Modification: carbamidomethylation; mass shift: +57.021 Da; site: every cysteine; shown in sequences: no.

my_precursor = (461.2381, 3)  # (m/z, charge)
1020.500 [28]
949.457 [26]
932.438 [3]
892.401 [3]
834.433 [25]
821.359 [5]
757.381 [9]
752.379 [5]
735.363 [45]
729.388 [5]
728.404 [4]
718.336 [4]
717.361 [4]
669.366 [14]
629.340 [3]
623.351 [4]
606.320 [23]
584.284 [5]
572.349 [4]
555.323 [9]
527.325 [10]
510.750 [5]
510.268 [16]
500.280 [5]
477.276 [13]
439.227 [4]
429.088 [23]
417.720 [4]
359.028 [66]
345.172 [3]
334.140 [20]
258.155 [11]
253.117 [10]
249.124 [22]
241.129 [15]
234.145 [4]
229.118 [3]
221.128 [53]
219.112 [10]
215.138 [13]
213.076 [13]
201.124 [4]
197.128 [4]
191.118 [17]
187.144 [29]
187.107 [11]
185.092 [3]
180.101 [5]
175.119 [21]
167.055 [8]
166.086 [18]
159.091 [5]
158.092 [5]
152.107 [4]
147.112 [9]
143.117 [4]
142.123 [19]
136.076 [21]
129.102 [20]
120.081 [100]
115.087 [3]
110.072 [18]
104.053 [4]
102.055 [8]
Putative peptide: ITFADVEESRSK (high, 99%)
PTMs: none
Formula: C59H96N16O22
Calculated mass: 1380.6885 Da
Source protein: EF-hand domain-containing protein (DPMN_065613, A0A9D3YSH6)
Taxon: Dreissena polymorpha
Annotated peaks: 102.055 (imm E); 120.081 (imm F); 129.102 (y1-H2O); 147.112 (y1); 187.144 (a2); 197.128 (b2-H2O); 215.138 (b2); 234.145 (y2); 334.140 (internal-FAD); 417.720 (y7²⁺); 477.276 (y4); 510.750 (y9²⁺); 584.284 (y10²⁺); 606.320 (y5); 717.361 (y6-H2O); 718.336 (y6-NH3); 735.363 (y6); 834.433 (y7); 932.438 (y8-NH3); 949.457 (y8); 1020.500 (y9)

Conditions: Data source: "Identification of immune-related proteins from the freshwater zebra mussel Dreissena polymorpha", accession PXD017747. Source organism: Dreissena polymorpha. Proteins were subjected to digestion with trypsin. Instrument | Q Exactive HF.